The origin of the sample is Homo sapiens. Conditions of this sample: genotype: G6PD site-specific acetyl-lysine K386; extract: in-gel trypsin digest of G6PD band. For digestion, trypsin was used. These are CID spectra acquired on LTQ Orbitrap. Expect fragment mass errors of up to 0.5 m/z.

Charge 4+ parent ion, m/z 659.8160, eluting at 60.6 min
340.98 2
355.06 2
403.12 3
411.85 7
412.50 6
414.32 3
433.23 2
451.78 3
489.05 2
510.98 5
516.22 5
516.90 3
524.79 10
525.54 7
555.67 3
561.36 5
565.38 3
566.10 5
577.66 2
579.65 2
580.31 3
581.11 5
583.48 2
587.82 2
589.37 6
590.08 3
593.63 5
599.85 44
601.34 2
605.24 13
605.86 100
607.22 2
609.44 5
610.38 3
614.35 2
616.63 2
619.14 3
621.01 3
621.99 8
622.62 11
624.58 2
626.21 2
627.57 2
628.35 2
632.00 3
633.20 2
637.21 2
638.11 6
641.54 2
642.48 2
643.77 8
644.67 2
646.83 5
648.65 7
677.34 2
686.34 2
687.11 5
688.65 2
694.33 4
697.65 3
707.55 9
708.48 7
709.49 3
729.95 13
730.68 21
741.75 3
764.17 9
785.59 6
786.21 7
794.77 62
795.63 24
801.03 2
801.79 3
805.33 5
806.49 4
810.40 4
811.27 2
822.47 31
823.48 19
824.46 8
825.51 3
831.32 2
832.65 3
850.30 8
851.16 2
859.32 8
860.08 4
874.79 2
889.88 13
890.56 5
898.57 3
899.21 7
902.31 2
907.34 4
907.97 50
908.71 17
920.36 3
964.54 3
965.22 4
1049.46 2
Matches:
1. KPGMFFNPEESELDLTYGN(deam)RYK | 45%
2. KPGMFFNPEESELDLTYGNRYK at M+1 | 35%
3. anything else | 20%
Fragment matches for the leading candidate:
m/z 414.32: b4
m/z 524.79: b9^2
m/z 561.36: b5
m/z 605.86: y15^3
m/z 622.62: y10^2
m/z 730.68: y12^2
m/z 794.77: y13^2
m/z 822.47: b7
m/z 823.48: b7+i
m/z 907.97: y15^2